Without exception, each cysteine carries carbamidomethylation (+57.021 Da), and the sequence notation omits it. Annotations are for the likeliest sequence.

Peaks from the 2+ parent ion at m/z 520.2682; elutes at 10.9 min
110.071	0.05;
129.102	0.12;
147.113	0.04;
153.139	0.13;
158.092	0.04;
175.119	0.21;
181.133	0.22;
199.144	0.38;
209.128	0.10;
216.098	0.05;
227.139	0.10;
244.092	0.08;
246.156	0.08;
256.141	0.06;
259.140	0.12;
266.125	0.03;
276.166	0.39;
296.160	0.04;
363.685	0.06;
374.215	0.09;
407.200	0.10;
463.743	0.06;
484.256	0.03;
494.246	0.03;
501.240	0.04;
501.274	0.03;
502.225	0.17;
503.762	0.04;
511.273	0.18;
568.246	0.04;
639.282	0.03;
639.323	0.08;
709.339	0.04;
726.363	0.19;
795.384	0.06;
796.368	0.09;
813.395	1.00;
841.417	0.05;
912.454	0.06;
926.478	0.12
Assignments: 175.119 -> y(1), 246.156 -> y(2), 374.215 -> y(3), 511.273 -> y(4), 256.141 -> y(4)^2, 726.363 -> y(6), 363.685 -> y(6)^2, 813.395 -> y(7), 407.200 -> y(7)^2, 926.478 -> y(8), 463.743 -> y(8)^2, 227.139 -> b(2), 158.092 -> y(1)-17, 494.246 -> y(4)-17, 709.339 -> y(6)-17, 795.384 -> y(7)-18, 796.368 -> y(7)-17, 209.128 -> b(2)-18, 296.160 -> b(3)-18, 199.144 -> a(2), 216.098 -> internal SQ, 266.125 -> internal QH, 110.071 -> immonium H
Peptide call: (+42.01)-ALSSQHQAR
Probability: 0.99
Formula: C42H70N16O15
Monoisotopic mass: 1038.5207 Da
Share of listed intensity explained: 65%
Protein match: Endoplasmic reticulum chaperone BiP (HSPA5, P11021)
Residues: 298-306
Protein's organism: Homo sapiens
Neutral mass: 1038.522 Da

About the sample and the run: Organism of origin: Homo sapiens. Recorded for this sample: clinical group: histologically normal; time: adult; material: ovary; extract: SDS-PAGE gel protein fractionation; method: gel fractionation, LTQ Orbitrap Elite; fraction: 11. Protease: trypsin. Fragmentation technique: HCD.